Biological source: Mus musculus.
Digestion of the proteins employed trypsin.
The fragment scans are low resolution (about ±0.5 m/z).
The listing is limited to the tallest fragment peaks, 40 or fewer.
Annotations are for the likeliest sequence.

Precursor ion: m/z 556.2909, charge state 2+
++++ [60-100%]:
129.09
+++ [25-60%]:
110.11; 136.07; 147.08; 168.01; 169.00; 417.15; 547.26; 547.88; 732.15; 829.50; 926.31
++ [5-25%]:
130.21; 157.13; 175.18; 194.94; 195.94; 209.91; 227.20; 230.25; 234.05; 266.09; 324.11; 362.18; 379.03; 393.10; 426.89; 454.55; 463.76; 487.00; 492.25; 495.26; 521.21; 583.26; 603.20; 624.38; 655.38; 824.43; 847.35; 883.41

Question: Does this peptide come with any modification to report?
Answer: No.

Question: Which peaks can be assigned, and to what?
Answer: 147.08 = y1, 234.05 = y2, 603.20 = y5, 732.15 = y6, 829.50 = y7, 926.31 = y8, 463.76 = y8++, 129.09 = y1-H2O, 168.01 = b2-H2O, 266.09 = b3-NH3, 362.18 = y3 or b4-H2O, 492.25 = y9++ or b5-NH3, 547.26 = parent-H2O++

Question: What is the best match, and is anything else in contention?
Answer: {"QGPPELQQSK": "99%"}

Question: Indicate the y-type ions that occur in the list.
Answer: y1, y2, y5, y6, y7 and y8.

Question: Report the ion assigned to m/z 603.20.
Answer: Identity of m/z 603.20: y5 - the last 5 residues (LQQSK), charge 1+.

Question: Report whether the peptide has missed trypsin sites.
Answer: No site was missed.

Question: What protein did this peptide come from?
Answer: EMILIN-2 (Emilin2, Q8K482), residues 177 to 186.